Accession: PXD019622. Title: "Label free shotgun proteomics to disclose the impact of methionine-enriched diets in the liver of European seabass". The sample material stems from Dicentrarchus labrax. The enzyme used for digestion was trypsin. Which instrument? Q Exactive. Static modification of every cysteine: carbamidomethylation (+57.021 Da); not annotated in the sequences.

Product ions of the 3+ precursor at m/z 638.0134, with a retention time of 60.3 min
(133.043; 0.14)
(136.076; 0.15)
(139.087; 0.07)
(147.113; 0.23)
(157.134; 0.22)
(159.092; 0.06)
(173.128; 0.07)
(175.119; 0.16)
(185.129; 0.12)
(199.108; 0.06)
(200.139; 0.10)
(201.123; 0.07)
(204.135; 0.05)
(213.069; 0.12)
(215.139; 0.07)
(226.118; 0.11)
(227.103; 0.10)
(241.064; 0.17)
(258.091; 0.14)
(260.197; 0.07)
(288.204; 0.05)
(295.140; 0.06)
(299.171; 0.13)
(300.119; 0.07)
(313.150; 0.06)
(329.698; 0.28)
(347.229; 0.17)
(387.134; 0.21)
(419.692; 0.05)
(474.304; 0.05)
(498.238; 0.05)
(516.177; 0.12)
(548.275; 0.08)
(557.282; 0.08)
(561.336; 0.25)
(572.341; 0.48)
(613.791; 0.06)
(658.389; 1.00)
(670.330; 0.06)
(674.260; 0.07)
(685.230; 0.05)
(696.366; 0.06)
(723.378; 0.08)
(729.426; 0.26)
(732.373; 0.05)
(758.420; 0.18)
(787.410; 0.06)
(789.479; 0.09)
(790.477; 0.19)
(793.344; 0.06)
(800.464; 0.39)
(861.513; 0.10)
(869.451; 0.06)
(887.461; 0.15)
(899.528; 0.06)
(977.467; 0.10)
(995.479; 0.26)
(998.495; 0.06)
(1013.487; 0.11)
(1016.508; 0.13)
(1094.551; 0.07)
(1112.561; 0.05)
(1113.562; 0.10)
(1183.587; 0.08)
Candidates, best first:
* ALSTSHVDTTVAAPSSVLR 90%
Elemental formula: C81H138N24O29; Calculated monoisotopic mass: 1911.0062 Da; Error: +6.4 ppm; Organism: Dicentrarchus labrax; Precursor neutral mass: 1911.018 Da; Stretches of unproven order: A1-L2, S3-V7, D8-T10, S16-V17
Peak assignments: a2 (157.134) | internal-LS-CO (173.128) | y1 (175.119) | b2 (185.129) | internal-LS (201.123) | y2 (288.204) | y6++ (329.698) | y4 (474.304) | b10-H2O++ (498.238) | y5 (561.336) | y6 (658.389) | b7 (696.366) | y7 (729.426) | y8 (800.464) | b18++ (869.451) | y9 (899.528) | b10-H2O (995.479) | b10 (1013.487) | b11-H2O (1094.551) | b11 (1112.561) | b12 (1183.587)
Probable second peptide in the scan: CPEEWPQSLK/2 at m/z 637.30, with y1 (147.113) | b2 (258.091) | y2 (260.197) | y3 (347.229) | b3 (387.134) | b4 (516.177) | y5 (572.341) | y6 (758.420) | y7 (887.461) | y8 (1016.508) | y9 (1113.562)